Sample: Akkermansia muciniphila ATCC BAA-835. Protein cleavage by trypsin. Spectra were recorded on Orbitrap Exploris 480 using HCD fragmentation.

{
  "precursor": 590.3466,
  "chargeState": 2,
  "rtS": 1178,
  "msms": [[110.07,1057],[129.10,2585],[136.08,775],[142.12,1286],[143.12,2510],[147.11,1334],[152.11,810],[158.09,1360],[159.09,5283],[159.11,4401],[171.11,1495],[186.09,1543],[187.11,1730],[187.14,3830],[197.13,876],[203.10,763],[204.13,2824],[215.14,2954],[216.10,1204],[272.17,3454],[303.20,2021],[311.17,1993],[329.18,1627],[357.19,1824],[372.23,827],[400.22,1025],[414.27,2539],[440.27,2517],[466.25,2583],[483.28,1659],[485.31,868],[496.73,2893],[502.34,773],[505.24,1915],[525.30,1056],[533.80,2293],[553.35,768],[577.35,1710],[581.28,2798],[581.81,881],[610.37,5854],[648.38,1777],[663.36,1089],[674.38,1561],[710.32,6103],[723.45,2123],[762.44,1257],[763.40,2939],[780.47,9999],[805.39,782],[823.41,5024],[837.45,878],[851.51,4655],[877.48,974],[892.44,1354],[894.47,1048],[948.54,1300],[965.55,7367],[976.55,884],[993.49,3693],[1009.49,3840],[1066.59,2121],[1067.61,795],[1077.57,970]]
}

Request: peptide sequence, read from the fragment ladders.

The precursor, m/z 590.3466 with charge state 2+, has neutral mass 1178.679 Da.

The y ladder begins at 19.018 (water plus a proton) and is read from the C-terminus:
y1 147.11: +128.09 = K
y2 204.13: +57.02 = G
y3 303.20: +99.07 = V
y4 440.27: +137.07 = H
y5 553.35: +113.08 = L/I
y6 610.37: +57.02 = G
y7 723.45: +113.08 = L/I
y8 780.47: +57.02 = G
y9 851.51: +71.04 = A
y10 965.55: +114.04 = N
y11 1066.59: +101.04 = T
Spacing between the final y ion and MH+: 113.10 = L/I

b series, N-terminal residue first, counted from a proton (1.007):
b2 215.14: +214.13 = a gap that may be L/I + T (this step gives no order)
b3 329.18: +114.04 = N
b4 400.22: +71.04 = A
b 877.48: +477.26 = an unread stretch
b 976.55: +99.07 = V
Mass difference, last b ion to MH+ minus H2O: 185.13 = a gap that may be G + K (this step gives no order)

Answer: the peptide is LTNAGLGLHVGK, with calculated mass 1178.677 Da. The steps do not tell L from I, so the letters chosen there are not shown by the ladders.

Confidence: secure, 99%
What each peak is: y8 780.47, y10 965.55, y6 610.37, y9 851.51, a2 187.14, b2 215.14, y2 204.13, y1-H2O 129.10, y4 440.27, internal GL-CO 143.12, y11²⁺ 533.80, y7 723.45, y11 1066.59, y3 303.20, b3-H2O 311.17, y2-NH3 187.11, y10²⁺ 483.28, b3 329.18, internal NA 186.09, internal GL 171.11, internal NA-CO 158.09, y1 147.11, y10-NH3 948.54, internal TN 216.10, imm H 110.07, y11-NH3²⁺ 525.30, b4 400.22, b9 877.48, b10 976.55, b2-H2O 197.13, a4 372.23, y5 553.35